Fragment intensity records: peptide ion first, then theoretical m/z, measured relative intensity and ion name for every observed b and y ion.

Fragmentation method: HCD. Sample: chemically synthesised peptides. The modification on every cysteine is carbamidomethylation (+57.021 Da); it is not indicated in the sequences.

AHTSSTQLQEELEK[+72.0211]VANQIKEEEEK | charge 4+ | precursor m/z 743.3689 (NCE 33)
147.113 [37] <y1>,
209.103 [23] <b2>,
276.155 [31] <y2>,
310.151 [17] <b3>,
405.198 [12] <y3>,
413.706 [15] <b8++>,
484.215 [11] <b5>,
534.241 [16] <y4>,
585.263 [11] <b6>,
586.976 [9] <y14+++>,
609.304 [30] <y10++>,
658.838 [48] <y11++>,
663.283 [25] <y5>,
713.321 [100] <b7>,
758.896 [38] <y12++>,
791.378 [37] <y6>,
823.418 [31] <y13++>,
826.405 [43] <b8>,
879.960 [27] <y14++>,
904.462 [17] <y7>,
944.481 [49] <y15++>,
954.464 [22] <b9>,
1009.002 [40] <y16++>,
1032.521 [14] <y8>,
1129.573 [16] <y18++>,
1146.564 [29] <y9>,
1212.549 [10] <b11>,
1217.601 [65] <y10>,
1316.669 [37] <y11>,
1516.785 [8] <y12>,
1645.828 [10] <y13>

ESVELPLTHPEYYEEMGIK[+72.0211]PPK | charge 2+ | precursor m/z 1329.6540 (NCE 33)
147.113 [6] <y1>,
217.082 [2] <b2>,
244.166 [30] <y2>,
316.150 [7] <b3>,
341.218 [100] <y3>,
445.193 [10] <b4>,
541.334 [14] <y4>,
558.277 [3] <b5>,
711.440 [3] <y6>,
768.414 [2] <b7>,
1006.520 [7] <b9>,
1051.019 [4] <y17++>,
1107.561 [4] <y18++>,
1263.629 [2] <y10>,
1652.788 [9] <y13>,
1789.847 [3] <y14>

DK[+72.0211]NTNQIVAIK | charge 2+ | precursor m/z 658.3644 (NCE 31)
147.113 [100] <y1>,
260.197 [13] <y2>,
316.150 [27] <b2>,
331.234 [29] <y3>,
430.193 [8] <b3>,
430.302 [16] <y4>,
443.717 [2] <b7++>,
493.251 [1] <b8++>,
531.241 [4] <b4>,
543.386 [8] <y5>,
600.851 [1] <y10++>,
645.284 [2] <b5>,
671.445 [6] <y6>,
773.342 [4] <b6>,
785.488 [4] <y7>,
886.427 [1] <b7>,
886.536 [13] <y8>,
985.495 [4] <b8>,
1000.579 [17] <y9>,
1056.532 [4] <b9>

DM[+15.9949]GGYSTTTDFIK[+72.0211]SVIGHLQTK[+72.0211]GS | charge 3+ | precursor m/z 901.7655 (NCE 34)
106.050 [21] <y1>,
163.071 [53] <y2>,
263.070 [94] <b2>,
363.187 [100] <y3>,
377.113 [91] <b4>,
464.235 [57] <y4>,
540.176 [49] <b5>,
899.458 [88] <y8>,
1012.542 [60] <y9>,
1045.378 [39] <b10>,
1198.643 [52] <y11>

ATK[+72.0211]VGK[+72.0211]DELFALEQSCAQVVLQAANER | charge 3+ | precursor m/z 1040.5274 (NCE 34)
173.092 [3] <b2>,
175.119 [33] <y1>,
245.124 [8] <y4++>,
304.162 [11] <y2>,
373.208 [21] <b3>,
418.204 [21] <y3>,
472.277 [12] <b4>,
489.242 [26] <y4>,
560.279 [49] <y5>,
617.322 [7] <b10++>,
688.337 [41] <y6>,
729.414 [5] <b6>,
801.421 [71] <y7>,
844.441 [6] <b7>,
881.449 [4] <b15++>,
900.490 [100] <y8>,
973.484 [15] <b8>,
999.558 [50] <y9>,
1061.012 [7] <b18++>,
1086.568 [20] <b9>,
1127.617 [39] <y10>,
1198.654 [31] <y11>,
1233.636 [6] <b10>,
1304.673 [14] <b11>,
1474.245 [28] <y25++>

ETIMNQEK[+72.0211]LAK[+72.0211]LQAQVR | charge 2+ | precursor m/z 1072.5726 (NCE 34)
175.119 [100] <y1>,
231.098 [18] <b2>,
274.187 [14] <y2>,
344.182 [19] <b3>,
402.246 [20] <y3>,
473.283 [52] <y4>,
601.342 [55] <y5>,
714.414 [61] <y11++>,
714.426 [61] <y6>,
914.542 [54] <y7>,
985.579 [77] <y8>,
1098.663 [51] <y9>,
1298.779 [34] <y10>,
1427.822 [24] <y11>,
1555.880 [12] <y12>,
1669.923 [10] <y13>

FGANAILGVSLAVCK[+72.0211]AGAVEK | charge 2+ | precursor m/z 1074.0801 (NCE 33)
147.113 [19] <y1>,
205.097 [31] <b2>,
276.134 [23] <b3>,
276.155 [40] <y2>,
375.224 [17] <y3>,
390.177 [40] <b4>,
446.261 [12] <y4>,
461.214 [100] <b5>,
503.282 [75] <y5>,
574.320 [67] <y6>,
744.404 [10] <b8>,
774.436 [43] <y7>,
843.472 [10] <b9>,
1460.778 [15] <y14>

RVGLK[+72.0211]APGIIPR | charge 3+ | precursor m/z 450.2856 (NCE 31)
157.103 [12] <b3++>,
175.119 [7] <y1>,
256.177 [1] <b2>,
272.172 [12] <y2>,
313.703 [14] <b5++>,
326.711 [56] <y6++>,
349.221 [2] <b6++>,
362.229 [1] <y7++>,
385.256 [14] <y3>,
397.748 [1] <b7++>,
426.282 [10] <b4>,
498.340 [10] <y4>,
555.361 [37] <y5>,
626.398 [36] <b5>,
652.414 [100] <y6>,
697.436 [38] <b6>,
723.451 [10] <y7>,
851.510 [4] <b8>,
964.594 [1] <b9>,
1077.678 [1] <b10>

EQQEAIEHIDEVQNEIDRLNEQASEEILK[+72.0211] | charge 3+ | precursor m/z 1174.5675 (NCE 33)
110.071 [9] <y1++>,
223.155 [11] <y3++>,
258.108 [100] <b2>,
386.167 [28] <b3>,
515.210 [27] <b4>,
574.345 [9] <y4>,
586.247 [67] <b5>,
699.331 [35] <b6>,
751.396 [10] <y12++>,
790.419 [10] <y6>,
828.373 [20] <b7>,
965.432 [56] <b8>,
1078.516 [35] <b9>,
1089.009 [10] <b18++>,
1145.551 [15] <b19++>,
1165.079 [11] <y19++>,
1193.543 [11] <b10>,
1222.593 [64] <y20++>,
1279.135 [47] <y21++>,
1322.586 [12] <b11>,
1347.664 [77] <y22++>,
1412.186 [59] <y23++>,
1421.654 [15] <b12>,
1468.728 [19] <y24++>,
1504.246 [32] <y25++>,
1568.768 [16] <y26++>,
1632.797 [37] <y27++>

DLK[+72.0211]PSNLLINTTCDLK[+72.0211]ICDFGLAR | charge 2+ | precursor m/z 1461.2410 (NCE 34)
175.119 [34] <y1>,
229.118 [7] <b2>,
246.156 [14] <y2>,
416.262 [22] <y4>,
429.234 [50] <b3>,
563.330 [100] <y5>,
678.357 [19] <y6>,
1855.868 [15] <y15>

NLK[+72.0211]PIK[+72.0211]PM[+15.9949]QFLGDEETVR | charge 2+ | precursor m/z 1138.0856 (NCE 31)
175.119 [22] <y1>,
228.134 [14] <b2>,
274.187 [2] <y2>,
375.235 [4] <y3>,
428.250 [100] <b3>,
504.278 [3] <y4>,
525.303 [10] <b4>,
533.264 [31] <y9++>,
633.320 [14] <y5>,
638.387 [7] <b5>,
719.338 [12] <y12++>,
748.347 [3] <y6>,
805.369 [17] <y7>,
819.396 [18] <y13++>,
838.503 [6] <b6>,
875.938 [1] <y14++>,
886.450 [1] <b14++>,
918.453 [10] <y8>,
924.464 [34] <y15++>,
935.556 [1] <b7>,
1024.522 [12] <y16++>,
1065.521 [2] <y9>,
1193.580 [3] <y10>,
1340.615 [2] <y11>,
1437.668 [44] <y12>,
1470.802 [1] <b11>,
1527.824 [1] <b12>,
1637.784 [5] <y13>,
1750.868 [1] <y14>,
1847.921 [23] <y15>

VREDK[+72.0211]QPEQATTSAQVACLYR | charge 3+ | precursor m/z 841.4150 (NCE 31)
175.119 [72] <y1>,
256.177 [10] <b2>,
338.182 [36] <y2>,
385.219 [15] <b3>,
451.266 [10] <y3>,
463.241 [2] <b7++>,
500.246 [17] <b4>,
627.310 [6] <b10++>,
635.316 [10] <y11++>,
677.833 [5] <b11++>,
682.334 [5] <y5>,
700.362 [19] <b5>,
771.873 [14] <b13++>,
799.386 [7] <y14++>,
807.392 [14] <b14++>,
828.421 [100] <b6>,
909.461 [7] <y7>,
911.941 [7] <y16++>,
920.955 [9] <b16++>,
925.474 [4] <b7>,
1011.999 [13] <y17++>,
1168.578 [15] <y10>,
1269.626 [2] <y11>,
1354.660 [9] <b11>,
1455.707 [2] <b12>,
1597.764 [1] <y14>